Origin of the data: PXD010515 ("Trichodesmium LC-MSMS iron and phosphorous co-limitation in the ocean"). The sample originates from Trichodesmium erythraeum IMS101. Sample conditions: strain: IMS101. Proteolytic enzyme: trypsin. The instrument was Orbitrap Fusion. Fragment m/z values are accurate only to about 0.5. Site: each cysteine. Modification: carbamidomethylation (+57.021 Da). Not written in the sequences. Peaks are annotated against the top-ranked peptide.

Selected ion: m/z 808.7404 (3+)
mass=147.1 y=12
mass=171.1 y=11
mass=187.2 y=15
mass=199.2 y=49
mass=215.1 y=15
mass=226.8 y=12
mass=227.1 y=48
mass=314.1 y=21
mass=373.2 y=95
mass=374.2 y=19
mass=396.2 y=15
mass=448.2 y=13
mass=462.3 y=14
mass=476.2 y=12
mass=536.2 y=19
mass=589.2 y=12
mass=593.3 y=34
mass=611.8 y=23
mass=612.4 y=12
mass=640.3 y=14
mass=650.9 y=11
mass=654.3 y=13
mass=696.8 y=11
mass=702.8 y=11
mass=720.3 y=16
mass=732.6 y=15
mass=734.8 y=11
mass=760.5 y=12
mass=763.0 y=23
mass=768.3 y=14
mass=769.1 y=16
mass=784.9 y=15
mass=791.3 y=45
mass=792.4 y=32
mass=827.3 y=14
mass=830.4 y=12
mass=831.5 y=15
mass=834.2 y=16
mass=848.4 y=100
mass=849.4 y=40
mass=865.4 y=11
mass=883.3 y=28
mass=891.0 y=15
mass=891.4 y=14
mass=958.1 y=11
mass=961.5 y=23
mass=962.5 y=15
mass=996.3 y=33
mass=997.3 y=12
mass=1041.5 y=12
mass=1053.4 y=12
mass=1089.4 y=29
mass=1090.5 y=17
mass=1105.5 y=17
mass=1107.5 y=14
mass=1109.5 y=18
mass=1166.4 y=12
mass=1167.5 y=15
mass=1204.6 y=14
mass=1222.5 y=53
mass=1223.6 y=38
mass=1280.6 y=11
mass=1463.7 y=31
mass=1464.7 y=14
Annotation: 147.1: y1 +K, 373.2: y3 +PE, 187.2: y3++, 536.2: y4 +Y, 593.3: y5 +G, 791.3: y7 +PT, 396.2: y7++, 848.4: y8 +G, 961.5: y9 +I, 1089.4: y11 +GA, 227.1: b2 +IL, 720.3: b7, 1107.5: b11, 1222.5: b12 +D, 611.8: b12++, 696.8: b14++ +LG, 1463.7: b15 +A, 830.4: y8-H2O, 1204.6: b12-H2O, 199.2: a2, 374.2: y3 13C, 849.4: y8 13C, 962.5: y9 13C, 1223.6: b12 13C, 1464.7: b15 13C
Candidate peptides: {"ILIDAGHGSENDLGAIGPTGYPEK": "near certain"}
Modified residues: none; Monoisotopic mass: 2423.1969 Da; Precursor mass error: +1.0 ppm; Cleavages seen: 13 of 23; Protein: Cell wall hydrolase/autolysin (Tery_4034, Q10XH3); Protein positions: 457-480; Species: Trichodesmium erythraeum; Residues the ladder does not order: I3-H7, G8-N11, P18-T19, P22-E23